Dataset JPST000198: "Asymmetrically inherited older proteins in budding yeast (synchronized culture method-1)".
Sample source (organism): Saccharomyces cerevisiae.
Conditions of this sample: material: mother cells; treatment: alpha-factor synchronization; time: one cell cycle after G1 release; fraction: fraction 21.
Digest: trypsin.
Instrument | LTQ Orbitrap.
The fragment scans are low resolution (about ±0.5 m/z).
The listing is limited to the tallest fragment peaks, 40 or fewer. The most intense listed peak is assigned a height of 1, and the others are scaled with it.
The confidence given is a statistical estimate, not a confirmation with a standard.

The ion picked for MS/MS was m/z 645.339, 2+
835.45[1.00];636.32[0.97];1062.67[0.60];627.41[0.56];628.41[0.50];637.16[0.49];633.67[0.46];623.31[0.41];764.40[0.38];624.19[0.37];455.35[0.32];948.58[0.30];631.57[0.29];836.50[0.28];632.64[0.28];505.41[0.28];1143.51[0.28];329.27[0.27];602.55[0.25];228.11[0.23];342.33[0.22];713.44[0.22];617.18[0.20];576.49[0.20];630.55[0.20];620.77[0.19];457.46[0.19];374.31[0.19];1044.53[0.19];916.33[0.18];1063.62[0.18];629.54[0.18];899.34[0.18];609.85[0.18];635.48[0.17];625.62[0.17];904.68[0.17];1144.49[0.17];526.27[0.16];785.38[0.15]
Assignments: 835.45 y7; 1062.67 y9; 764.40 y6; 455.35 b4; 948.58 y8; 836.50 y7 13C; 505.41 y4; 1143.51 b10; 228.11 b2; 342.33 b3; 374.31 y3; 1044.53 b9; 916.33 b8; 1063.62 y9 13C; 899.34 b8-NH3; 1144.49 b10 13C; 526.27 b5; 785.38 b7
Hits: {"NLNIAQMMQVK": "99%"}
Modifications: none
Elemental formula: C54H96N16O16S2
Theoretical neutral mass: 1288.6632 Da
Cleavages seen: 8 of 10
Observed mass: 1288.663 Da
Residues the ladder does not order: N1-L2, Q6-M7